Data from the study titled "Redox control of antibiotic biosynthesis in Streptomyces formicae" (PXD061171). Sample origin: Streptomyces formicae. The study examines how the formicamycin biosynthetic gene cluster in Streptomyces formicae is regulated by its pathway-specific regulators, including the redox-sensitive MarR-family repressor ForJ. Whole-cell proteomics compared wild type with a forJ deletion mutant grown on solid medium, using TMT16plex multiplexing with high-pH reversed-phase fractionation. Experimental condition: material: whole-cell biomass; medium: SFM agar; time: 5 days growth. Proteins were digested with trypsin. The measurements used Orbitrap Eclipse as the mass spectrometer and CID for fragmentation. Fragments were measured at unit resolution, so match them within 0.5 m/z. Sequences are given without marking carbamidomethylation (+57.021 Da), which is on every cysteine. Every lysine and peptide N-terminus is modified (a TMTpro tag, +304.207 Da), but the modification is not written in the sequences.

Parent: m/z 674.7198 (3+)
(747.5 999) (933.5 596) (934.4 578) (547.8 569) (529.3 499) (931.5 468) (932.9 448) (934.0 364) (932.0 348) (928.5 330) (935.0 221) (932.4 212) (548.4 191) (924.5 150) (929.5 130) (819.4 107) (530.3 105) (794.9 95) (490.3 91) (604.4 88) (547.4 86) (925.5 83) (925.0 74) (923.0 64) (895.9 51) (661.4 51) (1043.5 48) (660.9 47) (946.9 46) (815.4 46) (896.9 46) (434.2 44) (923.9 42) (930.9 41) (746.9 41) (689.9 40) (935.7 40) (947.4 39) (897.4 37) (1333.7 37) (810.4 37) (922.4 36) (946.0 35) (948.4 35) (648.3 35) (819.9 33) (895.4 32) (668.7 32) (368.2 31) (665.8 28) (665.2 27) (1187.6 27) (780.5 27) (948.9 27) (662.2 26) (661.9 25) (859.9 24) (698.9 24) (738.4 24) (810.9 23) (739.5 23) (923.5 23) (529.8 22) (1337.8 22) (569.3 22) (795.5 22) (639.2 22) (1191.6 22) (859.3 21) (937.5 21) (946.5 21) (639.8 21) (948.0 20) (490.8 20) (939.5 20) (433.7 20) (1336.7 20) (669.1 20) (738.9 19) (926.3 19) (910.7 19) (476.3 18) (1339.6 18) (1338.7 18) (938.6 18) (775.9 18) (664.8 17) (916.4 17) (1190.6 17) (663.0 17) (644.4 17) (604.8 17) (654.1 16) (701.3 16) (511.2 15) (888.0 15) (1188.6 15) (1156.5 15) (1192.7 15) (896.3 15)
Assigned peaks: 529.3 y5, 815.4 y8, 928.5 y9, 1043.5 y10, 794.9 y12++, 434.2 b1, 490.3 b3++, 547.8 b4++, 604.4 b5++, 661.4 b6++, 689.9 b7++, 747.5 b8++, 819.4 b10++, 924.5 b12++, 368.2 y3-NH3, 929.5 y9 isotope
Peptide call: EKIDINGDGSPLR
Posterior probability: 0.99
Alternative assignments: none
Modifications: only the fixed ones; Chemical formula: C75[13C]14H150N20[15N]4O28; Precursor error: -1.3 ppm; Explained intensity: 37%; Backbone bonds with an ion: 9 of 12; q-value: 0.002; Observed mass: 2021.138 Da; Stretches of unproven order: K2-I3, G9-S10, P11-L12